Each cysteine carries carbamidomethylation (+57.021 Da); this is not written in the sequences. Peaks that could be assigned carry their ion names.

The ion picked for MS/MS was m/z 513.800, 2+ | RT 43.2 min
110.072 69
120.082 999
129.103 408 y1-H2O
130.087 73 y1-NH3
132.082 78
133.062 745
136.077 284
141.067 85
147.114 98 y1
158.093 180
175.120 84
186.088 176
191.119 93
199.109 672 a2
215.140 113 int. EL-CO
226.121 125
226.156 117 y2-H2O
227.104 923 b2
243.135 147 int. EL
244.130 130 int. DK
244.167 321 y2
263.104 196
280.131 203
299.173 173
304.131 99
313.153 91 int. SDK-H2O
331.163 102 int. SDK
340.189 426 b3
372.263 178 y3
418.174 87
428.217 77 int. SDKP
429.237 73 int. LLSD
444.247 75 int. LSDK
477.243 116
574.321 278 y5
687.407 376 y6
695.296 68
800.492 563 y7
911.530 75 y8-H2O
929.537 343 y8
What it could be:
* PELLSDKPK	confident, 99%
Calculated monoisotopic mass: 1025.5757 Da; Protein's organism: Homo sapiens; Order not shown by the fragments: S5-D6

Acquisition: Organism(s): Homo sapiens. Fragmentation: HCD.